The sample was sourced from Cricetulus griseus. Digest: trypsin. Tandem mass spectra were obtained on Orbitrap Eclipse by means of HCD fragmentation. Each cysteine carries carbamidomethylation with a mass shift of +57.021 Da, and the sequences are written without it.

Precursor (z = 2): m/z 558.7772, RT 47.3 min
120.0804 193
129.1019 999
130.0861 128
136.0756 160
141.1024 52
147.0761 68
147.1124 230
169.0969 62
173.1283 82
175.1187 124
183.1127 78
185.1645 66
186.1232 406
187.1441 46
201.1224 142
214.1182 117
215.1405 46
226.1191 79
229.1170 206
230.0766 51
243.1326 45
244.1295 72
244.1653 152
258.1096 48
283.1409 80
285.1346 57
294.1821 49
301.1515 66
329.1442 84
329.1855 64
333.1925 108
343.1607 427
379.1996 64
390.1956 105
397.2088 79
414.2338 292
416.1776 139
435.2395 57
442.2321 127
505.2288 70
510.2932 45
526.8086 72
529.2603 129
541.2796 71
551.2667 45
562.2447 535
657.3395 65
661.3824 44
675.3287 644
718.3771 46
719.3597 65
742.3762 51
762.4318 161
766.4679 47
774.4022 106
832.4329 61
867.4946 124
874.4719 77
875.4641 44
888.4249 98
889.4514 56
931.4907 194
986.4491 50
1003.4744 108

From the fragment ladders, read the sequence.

Precursor record: m/z 558.7772 | charge 2+ | neutral mass 1115.540 Da.

The y series is read from the C-terminus and starts from water plus a proton (19.018):
y1 147.0761: +128.0583 = Q
y3 390.1956: +243.1195 = a mass that would fit D + K, or G + W, or R + S
y4 505.2288: +115.0332 = D
y5 562.2447: +57.0159 = G
y6 675.3287: +113.0840 = L/I
y7 774.4022: +99.0735 = V
y9 1003.4744: +229.0722 = a mass that would fit D + N
What remains between the final y ion and the whole peptide (MH+)? 113.07 = L/I

Starting from a proton (1.007), the b series reads from the N-terminus:
b2 229.1170: +228.1097 = a mass that would fit D + L/I, or E + V, or M + P
b3 343.1607: +114.0437 = N
b4 442.2321: +99.0714 = V

Given the precursor mass, the b ion at 229.1170 and the y ion at 1003.4744 break bonds that are 115.04 apart: D

What the steps support is LDNVLGD(243.1195 Da)Q; they leave the rest open. I and L are not distinguished.

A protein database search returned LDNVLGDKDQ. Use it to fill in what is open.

Gap 243.1195 -> KD (243.122)
Whole peptide: calculated 1115.546 Da, measured 1115.540.

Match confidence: near certain
Annotated peaks: 147.0761 is y(1), 390.1956 is y(3), 505.2288 is y(4), 562.2447 is y(5), 675.3287 is y(6), 774.4022 is y(7), 888.4249 is y(8), 1003.4744 is y(9), 229.1170 is b(2), 343.1607 is b(3), 442.2321 is b(4), 986.4491 is y(9)-NH3, 201.1224 is a(2), 414.2338 is a(4), 301.1515 is int(GDK), 329.1442 is int(DNV), 416.1776 is int(GDKD)